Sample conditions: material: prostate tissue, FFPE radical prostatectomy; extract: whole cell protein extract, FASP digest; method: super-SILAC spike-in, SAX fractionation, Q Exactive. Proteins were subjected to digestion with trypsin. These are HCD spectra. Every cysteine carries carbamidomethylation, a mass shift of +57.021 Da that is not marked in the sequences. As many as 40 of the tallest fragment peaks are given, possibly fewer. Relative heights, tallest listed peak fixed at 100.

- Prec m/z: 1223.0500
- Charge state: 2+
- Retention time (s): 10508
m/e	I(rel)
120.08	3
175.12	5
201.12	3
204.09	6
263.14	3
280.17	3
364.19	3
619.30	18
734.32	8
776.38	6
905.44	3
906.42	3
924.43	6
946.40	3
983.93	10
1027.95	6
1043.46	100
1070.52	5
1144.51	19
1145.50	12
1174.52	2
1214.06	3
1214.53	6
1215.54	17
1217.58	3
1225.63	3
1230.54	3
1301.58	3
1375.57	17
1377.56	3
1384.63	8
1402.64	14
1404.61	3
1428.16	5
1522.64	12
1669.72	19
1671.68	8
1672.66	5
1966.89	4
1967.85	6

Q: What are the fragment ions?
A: 175.12 = y1 | 619.30 = y5 | 734.32 = y6 | 946.40 = y8 | 1043.46 = y9 | 1144.51 = y10 | 1215.54 = y11 | 1375.57 = y12 | 1522.64 = y13 | 1669.72 = y14 | 1966.89 = y17 | 983.93 = y17++ | 776.38 = b7 | 1070.52 = b9 | 1230.54 = b10 | 1301.58 = b11 | 1402.64 = b12 | 905.44 = b8-H2O | 906.42 = b8-NH3 | 1384.63 = b12-H2O | 364.19 = a3 | 1214.06 = precursor-H2O++ | 1214.53 = precursor-NH3++ | 201.12 = LS internal | 120.08 = imm. F

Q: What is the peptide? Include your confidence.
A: YN(deam)LSPSIFFCATPPDDGNLCR (confidence 99%)

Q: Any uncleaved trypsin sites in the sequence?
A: No, none.

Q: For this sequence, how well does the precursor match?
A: The deviation from the calculated m/z of 1223.0461 is +3.2 ppm.

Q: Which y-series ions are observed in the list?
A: y1, y5, y6, y8, y9, y10, y11, y12, y13, y14 and y17.

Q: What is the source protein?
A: Sorbitol dehydrogenase (SORD, Q00796), residues 111 to 131.